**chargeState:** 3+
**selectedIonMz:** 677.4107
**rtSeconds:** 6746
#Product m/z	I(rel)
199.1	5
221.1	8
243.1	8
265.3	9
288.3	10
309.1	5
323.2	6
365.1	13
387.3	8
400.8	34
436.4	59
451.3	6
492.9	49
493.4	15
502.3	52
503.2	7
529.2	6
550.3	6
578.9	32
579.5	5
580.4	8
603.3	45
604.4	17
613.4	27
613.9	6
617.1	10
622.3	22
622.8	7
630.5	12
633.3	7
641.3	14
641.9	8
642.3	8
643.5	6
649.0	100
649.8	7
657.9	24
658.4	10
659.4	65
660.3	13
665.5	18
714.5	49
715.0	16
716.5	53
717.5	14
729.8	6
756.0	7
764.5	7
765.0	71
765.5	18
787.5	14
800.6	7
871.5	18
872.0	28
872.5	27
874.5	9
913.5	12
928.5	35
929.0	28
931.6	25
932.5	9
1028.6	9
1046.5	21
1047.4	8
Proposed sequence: (+304.21)-LLVVAAIDGSALTDVLR
Estimated confidence: 0.99
PTMs: a TMTpro tag on the N-terminus; Elemental formula: C85[13C]7H161N21[15N]2O27; Cleavages seen: 13 of 16; Source protein: L-arabinose-binding periplasmic protein AraF (KY5_6804c, A0A291QJR7); Measured neutral mass: 2029.210 Da
Peak annotations: 288.3 (y2+), 387.3 (y3+), 400.8 (b5++), 436.4 (b6++), 492.9 (b7++), 502.3 (y4+), 503.2 (y4+ isotope), 550.3 (b8++), 578.9 (b9++), 580.4 (y11++), 603.3 (y5+), 604.4 (y5+ isotope), 622.3 (b10++), 630.5 (b3+), 649.0 (b11-H2O++), 657.9 (b11++), 714.5 (b12++), 716.5 (y6+), 717.5 (y6+ isotope), 756.0 (b13-H2O++), 765.0 (b13++), 787.5 (y7+), 800.6 (b5+), 871.5 (b6+), 872.0 (b15++), 874.5 (y8+), 913.5 (y9-H2O+), 928.5 (b16++), 931.6 (y9+), 932.5 (y9+ isotope), 1028.6 (y10-H2O+), 1046.5 (y10+), 1047.4 (y10+ isotope)

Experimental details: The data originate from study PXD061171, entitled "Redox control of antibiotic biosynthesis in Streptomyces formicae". This one is from Streptomyces formicae. Sample conditions: material: whole-cell biomass; medium: SFM agar; time: 5 days growth. The protease here was trypsin. Setup: Orbitrap Eclipse, CID. Fragment tolerance: 0.5 m/z.